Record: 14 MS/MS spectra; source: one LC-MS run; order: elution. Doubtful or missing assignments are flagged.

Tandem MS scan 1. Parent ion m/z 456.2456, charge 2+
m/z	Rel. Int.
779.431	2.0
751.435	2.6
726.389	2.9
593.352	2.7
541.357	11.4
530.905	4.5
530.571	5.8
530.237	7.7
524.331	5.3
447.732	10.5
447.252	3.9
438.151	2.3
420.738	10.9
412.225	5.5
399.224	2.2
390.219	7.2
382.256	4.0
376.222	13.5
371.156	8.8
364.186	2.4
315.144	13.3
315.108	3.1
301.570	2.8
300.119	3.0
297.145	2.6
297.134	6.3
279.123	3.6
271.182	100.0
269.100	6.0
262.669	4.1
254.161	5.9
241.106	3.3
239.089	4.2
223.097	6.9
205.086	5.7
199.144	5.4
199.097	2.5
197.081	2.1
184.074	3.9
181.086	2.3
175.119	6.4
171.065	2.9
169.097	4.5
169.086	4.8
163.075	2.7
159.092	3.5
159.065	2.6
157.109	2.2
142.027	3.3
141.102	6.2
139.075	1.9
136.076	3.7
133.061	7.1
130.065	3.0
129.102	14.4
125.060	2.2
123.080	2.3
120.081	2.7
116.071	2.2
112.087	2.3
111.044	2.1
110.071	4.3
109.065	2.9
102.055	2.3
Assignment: RPKPGGWN
Reliability: 90%
Interpreted peaks: immonium R-NH3 at 112.087, y1 at 133.061, immonium W at 159.092, b2 at 254.161, b3 at 382.256, b7^2 at 390.219, p-NH3^2 at 447.732, y5 at 530.237, b6 at 593.352, a7 at 751.435, b7 at 779.431

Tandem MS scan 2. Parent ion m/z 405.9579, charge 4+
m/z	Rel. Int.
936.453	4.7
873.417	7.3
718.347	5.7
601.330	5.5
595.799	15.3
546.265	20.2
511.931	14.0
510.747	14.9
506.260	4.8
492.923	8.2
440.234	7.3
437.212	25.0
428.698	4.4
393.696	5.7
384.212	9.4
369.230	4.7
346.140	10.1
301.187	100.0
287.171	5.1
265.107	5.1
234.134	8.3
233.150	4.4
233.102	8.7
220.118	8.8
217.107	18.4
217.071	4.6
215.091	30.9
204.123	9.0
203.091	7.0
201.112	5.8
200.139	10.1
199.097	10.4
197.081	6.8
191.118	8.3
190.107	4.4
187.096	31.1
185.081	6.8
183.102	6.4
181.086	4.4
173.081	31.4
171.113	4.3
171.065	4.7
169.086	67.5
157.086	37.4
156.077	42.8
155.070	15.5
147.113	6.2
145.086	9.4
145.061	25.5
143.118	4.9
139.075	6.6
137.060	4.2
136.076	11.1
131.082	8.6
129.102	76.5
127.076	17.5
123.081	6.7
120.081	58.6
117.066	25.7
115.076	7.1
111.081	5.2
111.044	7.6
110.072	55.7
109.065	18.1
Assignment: SGSAKVAFSATRSTNH
Reliability: 99%
Interpreted peaks: immonium H at 110.072, a2 at 117.066, immonium F at 120.081, b2 at 145.061, y1 at 156.077, internal-SAK at 287.171, y7^2 at 393.696, y8-NH3^2 at 428.698, y8^2 at 437.212, y12^3 at 440.234, y14^3 at 492.923, y9^2 at 510.747, y15^3 at 511.931, y10^2 at 546.265, y11^2 at 595.799, b7 at 601.330, y8 at 873.417

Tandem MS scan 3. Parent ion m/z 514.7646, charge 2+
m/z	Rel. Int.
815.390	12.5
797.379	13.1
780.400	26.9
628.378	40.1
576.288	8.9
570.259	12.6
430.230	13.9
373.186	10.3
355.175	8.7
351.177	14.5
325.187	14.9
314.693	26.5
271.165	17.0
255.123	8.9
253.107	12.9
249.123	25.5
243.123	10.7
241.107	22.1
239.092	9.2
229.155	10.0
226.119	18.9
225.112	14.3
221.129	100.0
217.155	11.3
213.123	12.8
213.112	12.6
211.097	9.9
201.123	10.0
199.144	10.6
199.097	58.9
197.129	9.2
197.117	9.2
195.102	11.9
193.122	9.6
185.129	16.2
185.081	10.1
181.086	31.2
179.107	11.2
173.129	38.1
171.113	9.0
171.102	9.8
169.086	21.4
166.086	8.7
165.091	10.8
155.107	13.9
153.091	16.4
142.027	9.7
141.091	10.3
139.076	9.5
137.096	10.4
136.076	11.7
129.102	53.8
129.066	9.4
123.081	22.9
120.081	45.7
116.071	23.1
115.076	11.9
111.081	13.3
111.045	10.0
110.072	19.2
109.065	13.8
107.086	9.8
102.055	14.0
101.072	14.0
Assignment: TFVNHPQVS
Reliability: 75%
Interpreted peaks: immonium Q at 101.072, immonium H at 110.072, immonium F at 120.081, a2 at 221.129, b2 at 249.123, internal-PQV at 325.187, internal-VNH at 351.177, y4 at 430.230, y7 at 780.400

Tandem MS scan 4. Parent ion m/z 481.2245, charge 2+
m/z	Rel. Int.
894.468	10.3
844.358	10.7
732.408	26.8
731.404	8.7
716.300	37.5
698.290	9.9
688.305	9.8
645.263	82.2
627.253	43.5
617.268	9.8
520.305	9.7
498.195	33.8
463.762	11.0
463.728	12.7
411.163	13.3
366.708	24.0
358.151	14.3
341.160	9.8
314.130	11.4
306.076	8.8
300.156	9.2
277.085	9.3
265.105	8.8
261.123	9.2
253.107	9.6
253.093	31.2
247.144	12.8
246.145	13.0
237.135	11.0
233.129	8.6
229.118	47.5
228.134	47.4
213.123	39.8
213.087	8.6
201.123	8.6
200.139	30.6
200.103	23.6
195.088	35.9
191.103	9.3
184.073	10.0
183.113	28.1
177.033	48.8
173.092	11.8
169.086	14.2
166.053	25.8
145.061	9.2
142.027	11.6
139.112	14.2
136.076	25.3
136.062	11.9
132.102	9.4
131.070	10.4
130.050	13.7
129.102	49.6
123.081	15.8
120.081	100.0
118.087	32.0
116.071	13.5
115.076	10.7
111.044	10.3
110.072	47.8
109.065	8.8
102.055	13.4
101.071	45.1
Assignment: HDSASFAQV
Reliability: 99%
Interpreted peaks: immonium Q at 101.071, immonium H at 110.072, y1 at 118.087, immonium F at 120.081, y2-H2O at 228.134, y2-NH3 at 229.118, y2 at 246.145, b2 at 253.093, y3-NH3 at 300.156, b6-H2O^2 at 314.130, b4 at 411.163, b5 at 498.195, a6 at 617.268, b6-H2O at 627.253, b6 at 645.263, a7 at 688.305, b7-H2O at 698.290, b7 at 716.300, b8 at 844.358

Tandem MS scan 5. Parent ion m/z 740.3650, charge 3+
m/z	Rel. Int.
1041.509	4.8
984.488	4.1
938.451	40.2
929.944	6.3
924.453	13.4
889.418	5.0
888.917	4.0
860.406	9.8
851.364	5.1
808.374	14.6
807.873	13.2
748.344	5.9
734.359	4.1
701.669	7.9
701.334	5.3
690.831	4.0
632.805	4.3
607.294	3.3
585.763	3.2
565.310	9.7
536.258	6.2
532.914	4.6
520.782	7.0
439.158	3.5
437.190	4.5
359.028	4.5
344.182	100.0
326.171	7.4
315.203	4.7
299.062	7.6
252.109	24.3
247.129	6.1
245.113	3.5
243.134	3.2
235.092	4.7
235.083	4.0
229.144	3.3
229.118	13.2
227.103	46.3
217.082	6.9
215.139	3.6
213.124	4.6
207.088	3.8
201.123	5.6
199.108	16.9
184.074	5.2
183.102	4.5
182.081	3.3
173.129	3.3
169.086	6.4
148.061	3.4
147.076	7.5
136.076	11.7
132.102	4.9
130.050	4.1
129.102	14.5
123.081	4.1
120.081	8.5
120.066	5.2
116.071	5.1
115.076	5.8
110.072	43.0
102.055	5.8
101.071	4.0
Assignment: HNGQVAEDAVSRPKDDGVPEV
Reliability: 99%
Interpreted peaks: immonium Q at 101.071, immonium E at 102.055, immonium H at 110.072, internal-PE-CO at 199.108, internal-PE at 227.103, y2-H2O at 229.118, b2-NH3 at 235.083, y2 at 247.129, b2 at 252.109, y3-H2O at 326.171, y3 at 344.182, b4 at 437.190, b5 at 536.258, b6 at 607.294, b12^2 at 632.805, p-H2O^3 at 734.359, b8 at 851.364, b16^2 at 860.406, b17^2 at 888.917, b17^2+i at 889.418, b18-NH3^2 at 929.944, b18^2 at 938.451, y19^2 at 984.488, y20^2 at 1041.509

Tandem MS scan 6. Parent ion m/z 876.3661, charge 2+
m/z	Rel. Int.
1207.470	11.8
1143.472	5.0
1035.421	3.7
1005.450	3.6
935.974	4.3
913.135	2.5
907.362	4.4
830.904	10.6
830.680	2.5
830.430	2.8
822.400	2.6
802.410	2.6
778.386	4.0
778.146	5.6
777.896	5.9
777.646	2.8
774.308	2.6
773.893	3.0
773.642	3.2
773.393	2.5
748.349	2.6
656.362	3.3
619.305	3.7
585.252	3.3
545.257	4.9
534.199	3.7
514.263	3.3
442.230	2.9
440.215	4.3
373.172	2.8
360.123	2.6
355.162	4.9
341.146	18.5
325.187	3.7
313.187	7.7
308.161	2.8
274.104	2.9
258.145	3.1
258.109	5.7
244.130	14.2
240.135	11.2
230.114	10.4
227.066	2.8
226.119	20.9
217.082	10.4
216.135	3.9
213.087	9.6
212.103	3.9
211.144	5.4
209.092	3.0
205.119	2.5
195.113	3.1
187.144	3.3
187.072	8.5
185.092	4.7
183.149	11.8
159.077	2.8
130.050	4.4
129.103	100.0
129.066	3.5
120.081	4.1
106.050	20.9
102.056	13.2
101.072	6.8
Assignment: DDRM[Oxidation]PFEGAGDPDQVS
Reliability: 90%
Interpreted peaks: immonium Q at 101.072, immonium E at 102.056, y1 at 106.050, immonium F at 120.081, y2 at 205.119, b4 at 534.199, y5 at 545.257, b14^2 at 774.308, b7 at 907.362, b9 at 1035.421, b11-CH4SO at 1143.472, b11 at 1207.470

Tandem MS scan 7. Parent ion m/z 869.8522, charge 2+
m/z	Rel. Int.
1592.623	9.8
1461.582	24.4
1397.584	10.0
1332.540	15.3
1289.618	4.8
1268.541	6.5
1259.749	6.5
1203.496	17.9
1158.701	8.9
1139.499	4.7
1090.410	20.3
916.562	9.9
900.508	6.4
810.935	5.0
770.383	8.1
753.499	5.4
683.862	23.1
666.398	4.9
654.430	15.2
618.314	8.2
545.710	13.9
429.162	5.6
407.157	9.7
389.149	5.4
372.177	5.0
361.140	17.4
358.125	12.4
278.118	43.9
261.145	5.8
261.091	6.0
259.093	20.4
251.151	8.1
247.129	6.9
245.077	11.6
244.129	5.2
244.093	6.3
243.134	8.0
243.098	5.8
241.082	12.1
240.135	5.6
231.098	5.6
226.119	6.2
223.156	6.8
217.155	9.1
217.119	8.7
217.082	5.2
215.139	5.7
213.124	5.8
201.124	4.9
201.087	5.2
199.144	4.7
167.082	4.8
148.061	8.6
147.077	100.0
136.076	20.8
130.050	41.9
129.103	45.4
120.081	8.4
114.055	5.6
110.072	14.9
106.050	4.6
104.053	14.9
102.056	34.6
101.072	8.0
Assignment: [Acetyl]-AEDADM[Oxidation]RNELEEMQ
Reliability: 99%
Interpreted peaks: immonium Q at 101.072, immonium E at 102.056, immonium M at 104.053, b1 at 114.055, y1-NH3 at 130.050, y1 at 147.077, internal-EL-CO at 215.139, internal-ED-CO at 217.082, internal-EE-CO at 231.098, internal-EE-H2O at 241.082, b2 at 243.098, internal-EL at 243.134, internal-NE at 244.093, internal-ED at 245.077, internal-EE at 259.093, y2-NH3 at 261.091, y2 at 278.118, b3 at 358.125, internal-ELE at 372.177, y3-H2O at 389.149, y3 at 407.157, b4 at 429.162, b9^2 at 545.710, b9 at 1090.410, b10-CH4SO at 1139.499, b10 at 1203.496, b11-CH4SO at 1268.541, b11 at 1332.540, b12-CH4SO at 1397.584, b12 at 1461.582, b13 at 1592.623

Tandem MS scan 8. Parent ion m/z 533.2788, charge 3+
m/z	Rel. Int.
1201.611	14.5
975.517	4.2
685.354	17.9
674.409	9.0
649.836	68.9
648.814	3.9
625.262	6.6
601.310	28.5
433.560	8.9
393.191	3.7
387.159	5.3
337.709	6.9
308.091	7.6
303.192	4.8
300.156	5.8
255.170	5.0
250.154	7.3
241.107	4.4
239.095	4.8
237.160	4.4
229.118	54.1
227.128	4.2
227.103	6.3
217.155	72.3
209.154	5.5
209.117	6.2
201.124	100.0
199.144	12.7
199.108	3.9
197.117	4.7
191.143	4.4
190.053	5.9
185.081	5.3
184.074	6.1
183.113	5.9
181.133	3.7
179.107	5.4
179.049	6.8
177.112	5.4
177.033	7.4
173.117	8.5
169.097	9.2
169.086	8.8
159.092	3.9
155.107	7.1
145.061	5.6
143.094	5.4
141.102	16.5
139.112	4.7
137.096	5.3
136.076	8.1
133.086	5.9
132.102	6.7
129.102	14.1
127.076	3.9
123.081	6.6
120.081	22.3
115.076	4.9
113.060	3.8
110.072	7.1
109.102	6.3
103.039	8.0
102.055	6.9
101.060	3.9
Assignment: DLAPPEWDWRKKG
Reliability: 90%
Interpreted peaks: immonium E at 102.055, internal-AP-CO at 141.102, immonium W at 159.092, internal-AP at 169.097, internal-PE-CO at 199.108, a2 at 201.124, internal-PE at 227.103, b2 at 229.118, b3 at 300.156, y5^2 at 337.709, y10^3 at 433.560, y9^2 at 601.310, internal-PPEWD at 625.262, y10^2 at 649.836, y5 at 674.409, y11^2 at 685.354, y7 at 975.517, y9 at 1201.611

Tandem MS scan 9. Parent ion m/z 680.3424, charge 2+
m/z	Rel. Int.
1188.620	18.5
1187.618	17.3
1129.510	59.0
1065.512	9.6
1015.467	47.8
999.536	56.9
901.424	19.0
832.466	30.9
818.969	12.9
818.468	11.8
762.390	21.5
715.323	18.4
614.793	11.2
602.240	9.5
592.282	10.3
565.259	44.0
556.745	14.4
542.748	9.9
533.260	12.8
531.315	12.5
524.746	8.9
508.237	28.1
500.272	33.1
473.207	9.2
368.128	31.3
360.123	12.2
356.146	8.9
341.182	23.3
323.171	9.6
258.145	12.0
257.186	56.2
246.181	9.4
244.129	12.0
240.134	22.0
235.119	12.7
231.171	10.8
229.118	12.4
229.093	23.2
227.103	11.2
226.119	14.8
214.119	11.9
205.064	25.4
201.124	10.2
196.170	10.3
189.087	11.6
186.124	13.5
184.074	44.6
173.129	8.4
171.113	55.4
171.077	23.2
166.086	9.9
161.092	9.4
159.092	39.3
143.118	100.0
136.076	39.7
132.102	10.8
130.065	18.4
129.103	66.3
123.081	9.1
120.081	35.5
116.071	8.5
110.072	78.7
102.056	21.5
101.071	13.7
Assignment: M[Oxidation]GYPHISVNNVL
Reliability: 99%
Interpreted peaks: immonium H at 110.072, y1 at 132.102, immonium Y at 136.076, b2 at 205.064, y2 at 231.171, b3 at 368.128, b9^2 at 508.237, b10-NH3^2 at 556.745, b10^2 at 565.259, b5 at 602.240, b11^2 at 614.793, b6 at 715.323, b8 at 901.424, b9 at 1015.467, b10-CH4SO at 1065.512, b10 at 1129.510
Probable co-eluting peptide: GISTPEELGLDKV (2+, m/z 679.37): b2 at 171.113, y2 at 246.181, b3 at 258.145, y5 at 531.315, y9 at 999.536, y11 at 1187.618

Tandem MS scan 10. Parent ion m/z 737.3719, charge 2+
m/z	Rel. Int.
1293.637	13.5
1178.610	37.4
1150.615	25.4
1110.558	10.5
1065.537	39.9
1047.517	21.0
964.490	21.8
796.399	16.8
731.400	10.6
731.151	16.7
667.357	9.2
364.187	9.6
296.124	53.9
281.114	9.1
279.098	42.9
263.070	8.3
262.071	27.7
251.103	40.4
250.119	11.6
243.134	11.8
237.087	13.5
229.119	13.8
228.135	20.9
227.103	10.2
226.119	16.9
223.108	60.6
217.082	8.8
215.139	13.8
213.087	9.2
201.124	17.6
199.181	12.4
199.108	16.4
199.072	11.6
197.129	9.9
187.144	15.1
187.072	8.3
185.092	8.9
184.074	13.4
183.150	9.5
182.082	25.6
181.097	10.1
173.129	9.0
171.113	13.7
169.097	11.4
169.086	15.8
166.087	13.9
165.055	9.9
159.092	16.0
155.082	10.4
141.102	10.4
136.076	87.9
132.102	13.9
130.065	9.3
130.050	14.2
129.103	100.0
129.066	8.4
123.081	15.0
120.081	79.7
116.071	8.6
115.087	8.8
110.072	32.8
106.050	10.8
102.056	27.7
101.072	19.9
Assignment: SYLFREPATINY
Reliability: 99%
Interpreted peaks: immonium E at 102.056, immonium F at 120.081, immonium Y at 136.076, internal-PA-CO at 141.102, internal-PA at 169.097, y1 at 182.082, internal-TI-CO at 187.144, internal-TI-H2O at 197.129, internal-EP-CO at 199.108, internal-TI at 215.139, a2 at 223.108, internal-EP at 227.103, internal-IN at 228.135, b2 at 251.103, y2-NH3 at 279.098, y2 at 296.124, b3 at 364.187, b5 at 667.357, b6 at 796.399, b8 at 964.490, b9-H2O at 1047.517, b9 at 1065.537, y9 at 1110.558

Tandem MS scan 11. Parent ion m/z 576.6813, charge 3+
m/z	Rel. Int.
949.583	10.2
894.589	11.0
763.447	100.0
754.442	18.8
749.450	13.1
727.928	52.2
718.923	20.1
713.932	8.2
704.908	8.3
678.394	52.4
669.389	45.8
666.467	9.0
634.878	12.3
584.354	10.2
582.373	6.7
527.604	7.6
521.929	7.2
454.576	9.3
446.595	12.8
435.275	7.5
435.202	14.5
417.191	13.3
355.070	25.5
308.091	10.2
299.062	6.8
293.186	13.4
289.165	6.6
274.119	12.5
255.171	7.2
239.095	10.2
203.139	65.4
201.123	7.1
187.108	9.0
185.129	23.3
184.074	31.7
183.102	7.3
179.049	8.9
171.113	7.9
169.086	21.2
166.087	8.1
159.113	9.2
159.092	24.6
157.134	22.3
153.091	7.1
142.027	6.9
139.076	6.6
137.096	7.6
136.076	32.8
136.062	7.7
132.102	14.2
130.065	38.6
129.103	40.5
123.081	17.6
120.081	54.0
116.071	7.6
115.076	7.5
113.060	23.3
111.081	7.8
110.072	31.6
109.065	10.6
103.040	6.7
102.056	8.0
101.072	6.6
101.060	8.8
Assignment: [Acetyl]-ARKALKLASWTSVALA
Reliability: 90%
Interpreted peaks: immonium W at 159.092, y2-H2O at 185.129, y2 at 203.139, b5 at 582.373, b10^2 at 584.354, b11^2 at 634.878, b12-H2O^2 at 669.389, b12^2 at 678.394, b13-H2O^2 at 718.923, b13^2 at 727.928, b14-H2O^2 at 754.442, b14^2 at 763.447, b8 at 894.589

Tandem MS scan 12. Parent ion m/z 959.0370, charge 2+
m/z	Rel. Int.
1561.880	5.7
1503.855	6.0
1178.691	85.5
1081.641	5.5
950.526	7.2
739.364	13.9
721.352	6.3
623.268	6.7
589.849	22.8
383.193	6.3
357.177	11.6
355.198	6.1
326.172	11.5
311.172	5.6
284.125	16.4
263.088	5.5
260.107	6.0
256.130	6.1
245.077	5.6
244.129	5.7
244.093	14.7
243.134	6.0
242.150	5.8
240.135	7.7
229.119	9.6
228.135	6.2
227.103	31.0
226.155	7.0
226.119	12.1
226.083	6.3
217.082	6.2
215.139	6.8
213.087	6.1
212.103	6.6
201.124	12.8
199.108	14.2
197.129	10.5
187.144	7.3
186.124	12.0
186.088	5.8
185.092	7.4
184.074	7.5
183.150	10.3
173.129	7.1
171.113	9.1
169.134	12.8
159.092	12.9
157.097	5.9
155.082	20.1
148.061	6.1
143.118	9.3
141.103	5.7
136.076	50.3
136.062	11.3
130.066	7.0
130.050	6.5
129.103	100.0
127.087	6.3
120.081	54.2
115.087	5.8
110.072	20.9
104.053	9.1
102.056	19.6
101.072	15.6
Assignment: QDLGPEVPPENVLGALLR
Reliability: 90%
Interpreted peaks: a1 at 101.072, immonium E at 102.056, b2-H2O at 226.083, internal-LGA at 242.150, b2 at 244.093, internal-GPE at 284.125, internal-PEV at 326.172, b3 at 357.177, internal-DLGP at 383.193, y11^2 at 589.849, b6-NH3 at 623.268, b7-H2O at 721.352, b7 at 739.364, y10 at 1081.641, y11 at 1178.691, y14 at 1503.855

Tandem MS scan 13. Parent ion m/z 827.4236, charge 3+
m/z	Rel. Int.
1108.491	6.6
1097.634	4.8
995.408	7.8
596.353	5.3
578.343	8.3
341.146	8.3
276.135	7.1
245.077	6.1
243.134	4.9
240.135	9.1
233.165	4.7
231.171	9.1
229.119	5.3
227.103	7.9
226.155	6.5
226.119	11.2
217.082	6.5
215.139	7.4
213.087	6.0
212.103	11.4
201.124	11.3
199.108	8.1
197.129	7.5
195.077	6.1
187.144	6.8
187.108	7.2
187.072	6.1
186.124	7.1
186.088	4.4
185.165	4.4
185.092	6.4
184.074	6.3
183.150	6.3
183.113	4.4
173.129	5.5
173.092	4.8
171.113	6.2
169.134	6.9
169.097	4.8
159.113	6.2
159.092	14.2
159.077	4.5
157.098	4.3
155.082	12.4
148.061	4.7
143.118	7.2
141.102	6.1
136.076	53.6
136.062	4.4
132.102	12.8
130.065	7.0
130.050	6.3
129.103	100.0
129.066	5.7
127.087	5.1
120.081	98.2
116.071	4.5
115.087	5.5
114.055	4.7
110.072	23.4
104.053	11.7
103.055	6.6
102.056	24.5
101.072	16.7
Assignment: NPEPQDQGELFQGVDPRALASVL
Reliability: 90%
Interpreted peaks: immonium Q at 101.072, immonium E at 102.056, immonium F at 120.081, y1 at 132.102, b2-NH3 at 195.077, b2 at 212.103, y2 at 231.171, b3 at 341.146, internal-PRALAS at 596.353, b9 at 995.408, y11 at 1097.634, b10 at 1108.491

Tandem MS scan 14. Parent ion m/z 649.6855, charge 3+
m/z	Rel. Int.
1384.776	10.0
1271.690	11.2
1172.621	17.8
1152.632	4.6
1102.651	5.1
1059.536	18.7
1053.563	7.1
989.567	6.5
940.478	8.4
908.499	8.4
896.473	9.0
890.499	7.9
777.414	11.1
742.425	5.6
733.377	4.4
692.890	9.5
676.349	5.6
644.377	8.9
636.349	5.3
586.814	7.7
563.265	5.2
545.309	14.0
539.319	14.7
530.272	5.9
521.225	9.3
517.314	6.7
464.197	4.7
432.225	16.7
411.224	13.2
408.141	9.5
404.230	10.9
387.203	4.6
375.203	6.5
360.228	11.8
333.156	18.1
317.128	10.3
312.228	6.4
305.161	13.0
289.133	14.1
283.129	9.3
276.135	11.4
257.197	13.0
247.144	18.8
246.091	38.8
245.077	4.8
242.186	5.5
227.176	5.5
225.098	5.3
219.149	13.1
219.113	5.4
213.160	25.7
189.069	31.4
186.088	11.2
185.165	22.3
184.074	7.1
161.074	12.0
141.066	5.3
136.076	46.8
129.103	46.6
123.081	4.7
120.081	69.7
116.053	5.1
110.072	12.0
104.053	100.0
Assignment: MGGAFVLVLYDEIKKYT
Reliability: 99%
Interpreted peaks: immonium M at 104.053, immonium F at 120.081, immonium Y at 136.076, a2 at 161.074, internal-VL-CO at 185.165, internal-GGA at 186.088, b2 at 189.069, internal-VL at 213.160, internal-AF at 219.113, internal-FV-CO at 219.149, internal-IK at 242.186, internal-DE at 245.077, b3 at 246.091, internal-FV at 247.144, internal-KK at 257.197, internal-GAF at 276.135, y2 at 283.129, a4 at 289.133, internal-VLV at 312.228, b4 at 317.128, internal-GGAF at 333.156, internal-FVL at 360.228, internal-GAFV at 375.203, internal-YDE at 408.141, y3 at 411.224, b5 at 464.197, internal-LYDE at 521.225, y8^2 at 530.272, y4 at 539.319, b6 at 563.265, y9^2 at 586.814, y10^2 at 636.349, b7 at 676.349, y11^2 at 692.890, y12^2 at 742.425, y7 at 896.473, y16^2 at 908.499, y8 at 1059.536, y9 at 1172.621, y10 at 1271.690, y11 at 1384.776

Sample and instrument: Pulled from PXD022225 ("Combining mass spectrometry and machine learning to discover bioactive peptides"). Source species: Mus musculus. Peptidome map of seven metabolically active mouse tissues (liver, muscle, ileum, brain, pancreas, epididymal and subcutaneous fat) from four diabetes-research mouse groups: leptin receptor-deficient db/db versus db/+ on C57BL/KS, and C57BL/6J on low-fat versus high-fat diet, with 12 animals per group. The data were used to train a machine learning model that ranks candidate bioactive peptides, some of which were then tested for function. Experimental condition: material: brain; strain: C57BL/KS; genotype: Lepr db/+; health: lean control; time: age 15 weeks. The peptides went into the measurement without being digested by a protease. Note that fragmentation was by HCD.